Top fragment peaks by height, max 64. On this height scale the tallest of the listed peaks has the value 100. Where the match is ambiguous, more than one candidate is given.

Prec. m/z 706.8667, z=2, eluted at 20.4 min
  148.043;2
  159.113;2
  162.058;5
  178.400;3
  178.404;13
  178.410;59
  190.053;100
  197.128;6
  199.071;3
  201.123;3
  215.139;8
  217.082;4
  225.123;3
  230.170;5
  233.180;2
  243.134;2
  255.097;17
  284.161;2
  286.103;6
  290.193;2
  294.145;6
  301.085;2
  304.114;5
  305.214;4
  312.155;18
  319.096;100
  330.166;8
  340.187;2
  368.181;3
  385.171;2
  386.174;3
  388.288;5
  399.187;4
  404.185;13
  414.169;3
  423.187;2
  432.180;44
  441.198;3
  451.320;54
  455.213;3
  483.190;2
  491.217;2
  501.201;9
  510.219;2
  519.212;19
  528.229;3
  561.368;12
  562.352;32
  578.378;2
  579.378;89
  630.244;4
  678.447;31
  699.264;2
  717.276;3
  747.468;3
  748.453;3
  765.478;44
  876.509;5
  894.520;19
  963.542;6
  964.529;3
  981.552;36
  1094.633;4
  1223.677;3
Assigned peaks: {"451.32": "y1 +K(tmtpro)", "579.38": "y2 +Q", "678.45": "y3 +V", "765.48": "y4 +S", "894.52": "y5 +E", "981.55": "y6 +S", "1094.63": "y7 +L", "1223.68": "y8 +E", "190.05": "b1 +(ac)-M(ox)", "319.10": "b2 +E", "432.18": "b3 +L", "519.21": "b4 +S", "561.37": "y2-H2O", "562.35": "y2-NH3", "747.47": "y4-H2O", "748.45": "y4-NH3", "876.51": "y5-H2O", "963.54": "y6-H2O", "964.53": "y6-NH3", "255.10": "b2-CH4SO", "301.09": "b2-H2O", "368.18": "b3-CH4SO", "414.17": "b3-H2O", "455.21": "b4-CH4SO", "501.20": "b4-H2O", "630.24": "b5-H2O", "717.28": "b6-H2O", "162.06": "a1", "404.19": "a3", "491.22": "a4", "199.07": "internal-SE-H2O", "201.12": "internal-LS", "215.14": "internal-EL-CO", "217.08": "internal-SE", "225.12": "internal-EL-H2O", "243.13": "internal-EL", "286.10": "internal-SES-H2O", "304.11": "internal-SES", "312.16": "internal-ELS-H2O", "330.17": "internal-ELS", "305.21": "tag ion"}
Sequence: (ac)-M(ox)ELSESVQK(tmtpro) - 99%
Formula: C53[13C]7H102N12[15N]2O22S; Share of listed intensity explained: 85%; Cleavages seen: 8 of 8; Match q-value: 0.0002; Source protein: COMM domain-containing protein 3 (COMMD3, Q9UBI1); Protein's organism: Homo sapiens; Observed mass: 1411.719 Da

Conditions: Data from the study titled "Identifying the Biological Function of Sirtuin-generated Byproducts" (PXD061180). In terms of species, the sample is from Homo sapiens. Conditions of this sample: strain: HCT116; material: cell lysate; extract: soluble fraction after 48-58 °C heat gradient; multiplexed treatments: water control, O-acetyl-ADP-ribose, ADP-ribose, nicotinamide, NAD, AMP (1 mM each). Digestion was done with trypsin. Instrument: Orbitrap Fusion Lumos; fragmentation: HCD.